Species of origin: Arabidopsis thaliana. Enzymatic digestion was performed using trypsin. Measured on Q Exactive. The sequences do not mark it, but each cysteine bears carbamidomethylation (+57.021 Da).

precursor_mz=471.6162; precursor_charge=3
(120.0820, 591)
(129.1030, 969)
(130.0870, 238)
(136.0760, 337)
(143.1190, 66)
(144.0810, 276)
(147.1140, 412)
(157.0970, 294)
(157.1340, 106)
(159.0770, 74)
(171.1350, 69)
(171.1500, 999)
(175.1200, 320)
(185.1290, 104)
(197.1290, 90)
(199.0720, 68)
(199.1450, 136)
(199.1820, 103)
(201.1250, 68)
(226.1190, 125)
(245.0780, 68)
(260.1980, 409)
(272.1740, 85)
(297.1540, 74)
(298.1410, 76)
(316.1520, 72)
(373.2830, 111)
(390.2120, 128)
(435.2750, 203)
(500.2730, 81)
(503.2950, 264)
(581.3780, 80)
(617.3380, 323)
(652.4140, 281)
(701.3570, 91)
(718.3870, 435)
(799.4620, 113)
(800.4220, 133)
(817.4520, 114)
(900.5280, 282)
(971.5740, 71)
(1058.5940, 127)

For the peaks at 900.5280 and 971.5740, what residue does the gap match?
The peaks are 71.0460 apart, matching alanine (A) with residue mass 71.0371.

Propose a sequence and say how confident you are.
VVGVSATFAHALIK [very strong]

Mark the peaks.
- imm. F, 120.0820
- y1-H2O+, 129.1030
- y1-NH3+, 130.0870
- y1+, 147.1140
- int VG, 157.0970
- int AL-CO, 157.1340
- int SA, 159.0770
- a2+, 171.1500
- int AL, 185.1290
- b2+, 199.1450
- y2+, 260.1980
- y3+, 373.2830
- int HALI, 435.2750
- y5+, 581.3780
- y6+, 652.4140
- y8+, 900.5280
- y9+, 971.5740
- y10+, 1058.5940

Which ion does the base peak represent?
The ion a2+ accounts for m/z 171.1500: the first 2 residues (VV), charge 1+, minus CO.